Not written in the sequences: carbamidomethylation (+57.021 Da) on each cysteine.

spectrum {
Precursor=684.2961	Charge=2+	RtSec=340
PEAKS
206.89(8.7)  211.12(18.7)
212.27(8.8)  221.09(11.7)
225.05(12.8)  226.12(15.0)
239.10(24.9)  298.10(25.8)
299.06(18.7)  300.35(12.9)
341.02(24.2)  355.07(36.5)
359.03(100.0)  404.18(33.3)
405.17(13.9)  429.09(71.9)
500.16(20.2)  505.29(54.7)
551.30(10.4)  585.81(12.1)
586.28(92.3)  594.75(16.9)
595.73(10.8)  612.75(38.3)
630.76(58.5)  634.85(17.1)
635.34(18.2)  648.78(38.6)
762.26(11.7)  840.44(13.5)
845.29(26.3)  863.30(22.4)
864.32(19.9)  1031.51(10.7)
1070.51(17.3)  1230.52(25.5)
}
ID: HCDDSFTPQEK[Label:2H(4)]
Match probability: 99%
Mods: a SILAC label on K11; Formula: C56H78[2H]4N16O22S; Calculated mass: 1366.5761 Da; Matched intensity: 20%; Bonds covered: 5 of 10; Protein: Oxygen-dependent coproporphyrinogen-III oxidase, mitochondrial (CPOX, P36551); Protein positions: 372-382; Taxon: Homo sapiens; Residues whose order the peaks leave open: S5-F6, P8-K11
Annotation: b2 298.10, y4 505.29, b6 762.26, y7 840.44, b7-H2O 845.29, b7 863.30, y9 1070.51, y10 1230.52

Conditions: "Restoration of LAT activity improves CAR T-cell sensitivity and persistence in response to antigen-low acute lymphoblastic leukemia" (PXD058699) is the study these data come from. Sample source (organism): Homo sapiens. Protease used: trypsin. Mass spectrometer: Q Exactive HF-X. Fragmentation method: HCD.